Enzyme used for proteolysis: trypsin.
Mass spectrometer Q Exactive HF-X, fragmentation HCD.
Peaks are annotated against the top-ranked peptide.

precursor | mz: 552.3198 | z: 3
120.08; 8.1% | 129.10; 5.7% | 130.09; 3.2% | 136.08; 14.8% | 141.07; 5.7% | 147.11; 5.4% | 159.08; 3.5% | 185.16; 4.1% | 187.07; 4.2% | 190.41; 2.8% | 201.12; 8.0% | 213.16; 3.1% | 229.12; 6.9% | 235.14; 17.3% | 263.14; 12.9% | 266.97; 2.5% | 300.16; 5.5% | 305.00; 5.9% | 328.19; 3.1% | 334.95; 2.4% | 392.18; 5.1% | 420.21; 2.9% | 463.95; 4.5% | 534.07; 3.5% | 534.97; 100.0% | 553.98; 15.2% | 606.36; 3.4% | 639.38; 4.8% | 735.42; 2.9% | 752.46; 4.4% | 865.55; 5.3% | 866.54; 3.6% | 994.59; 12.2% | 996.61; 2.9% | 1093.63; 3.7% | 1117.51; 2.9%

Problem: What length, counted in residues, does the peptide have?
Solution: 14 amino acid residues.

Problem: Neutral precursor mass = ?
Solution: 1653.938 Da, found by subtracting 1.00728 from the m/z and multiplying the difference by 3.

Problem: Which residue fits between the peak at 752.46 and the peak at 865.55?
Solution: The separation is 113.09, consistent with leucine or isoleucine (L/I) at residue mass 113.08.

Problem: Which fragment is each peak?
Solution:
y1-H2O 129.10
y1-NH3 130.09
Y immonium 136.08
y1 147.11
a2 159.08
b2 187.07
b3 300.16
int DIV 328.19
int YVE 392.18
y5 639.38
y6 752.46
y7 865.55
y8 994.59

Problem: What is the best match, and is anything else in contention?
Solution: ADIVYVEIIEHLLK - 99%

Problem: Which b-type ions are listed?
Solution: b2 and b3.